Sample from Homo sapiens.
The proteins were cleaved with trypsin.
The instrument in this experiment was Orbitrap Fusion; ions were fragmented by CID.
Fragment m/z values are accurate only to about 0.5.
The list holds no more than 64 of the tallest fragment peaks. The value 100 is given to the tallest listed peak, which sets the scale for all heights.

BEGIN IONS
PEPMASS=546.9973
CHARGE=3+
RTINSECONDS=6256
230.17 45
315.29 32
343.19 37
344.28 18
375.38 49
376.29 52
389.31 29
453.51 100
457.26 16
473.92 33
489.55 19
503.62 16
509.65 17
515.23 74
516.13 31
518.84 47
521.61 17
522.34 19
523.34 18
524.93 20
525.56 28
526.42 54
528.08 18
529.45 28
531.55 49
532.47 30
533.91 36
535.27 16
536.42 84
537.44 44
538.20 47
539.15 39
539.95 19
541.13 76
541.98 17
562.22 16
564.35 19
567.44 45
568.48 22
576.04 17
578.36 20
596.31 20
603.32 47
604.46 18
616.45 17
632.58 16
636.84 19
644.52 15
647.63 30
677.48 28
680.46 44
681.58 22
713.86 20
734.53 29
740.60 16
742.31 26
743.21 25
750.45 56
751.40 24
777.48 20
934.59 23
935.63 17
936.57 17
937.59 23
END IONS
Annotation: 376.29 = y1 +K[TMT6plex] | 489.55 = y2 +L | 603.32 = y4 +GG | 734.53 = y5 +M | 567.44 = b3 +[TMT6plex]-SLH | 777.48 = b5 +PL | 389.31 = b5^2+ | 453.51 = b6^2+ +Q | 518.84 = b7^2+ +M | 576.04 = b9^2+ +GG | 632.58 = b10^2+ +L | 541.13 = precursor-18^3+ | 568.48 = b3 M+1 | 604.46 = y4 M+1
Top candidate: [TMT6plex]-SLHPLQMGGLK[TMT6plex] (prob. 98%)
Calculated monoisotopic mass: 1637.9693 Da; Precursor mass error: +0.5 ppm; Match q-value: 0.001; Observed mass: 1637.970 Da; Order not shown by the fragments: S1-H3, P4-L5